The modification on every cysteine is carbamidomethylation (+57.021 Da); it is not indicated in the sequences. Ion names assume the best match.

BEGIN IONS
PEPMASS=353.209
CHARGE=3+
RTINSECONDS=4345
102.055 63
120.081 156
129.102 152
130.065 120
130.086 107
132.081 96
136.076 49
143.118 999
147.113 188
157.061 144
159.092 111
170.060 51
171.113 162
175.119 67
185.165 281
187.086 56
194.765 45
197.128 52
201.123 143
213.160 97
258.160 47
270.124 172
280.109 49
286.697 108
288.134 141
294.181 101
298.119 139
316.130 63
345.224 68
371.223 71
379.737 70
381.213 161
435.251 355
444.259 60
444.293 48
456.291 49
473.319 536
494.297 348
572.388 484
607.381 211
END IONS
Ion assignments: 147.113 y1 +K | 473.319 y4 +GRI | 572.388 y5 +V | 286.697 y5^2 | 379.737 y6^2 +W | 444.259 y7^2 +E | 171.113 b2 +GL | 129.102 y1-18 | 130.086 y1-17 | 456.291 y4-17 | 371.223 y6-17^2 | 435.251 y7-18^2 | 143.118 a2 | 288.134 internal-EW-28 | 298.119 internal-EW-18 | 316.130 internal-EW | 102.055 immonium E | 159.092 immonium W
Peptide call: GLEWVGRIK
Probability correct: 0.99
Runners-up: nothing close
Calculated monoisotopic mass: 1056.6080 Da
Intensity explained: 60%
Bonds covered: 5 of 8
Protein: Immunoglobulin heavy variable 3-15 (IGHV3-15, A0A0B4J1V0)
Position in protein: 63-71
Protein's organism: Homo sapiens
Neutral mass: 1056.605 Da
Residues the ladder does not order: G1-L2, G6-I8

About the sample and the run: The material is from Homo sapiens. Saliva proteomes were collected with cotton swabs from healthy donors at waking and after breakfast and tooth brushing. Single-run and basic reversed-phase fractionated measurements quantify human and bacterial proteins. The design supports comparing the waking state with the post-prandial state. Cleaved with trypsin. Precursor fragmentation: HCD.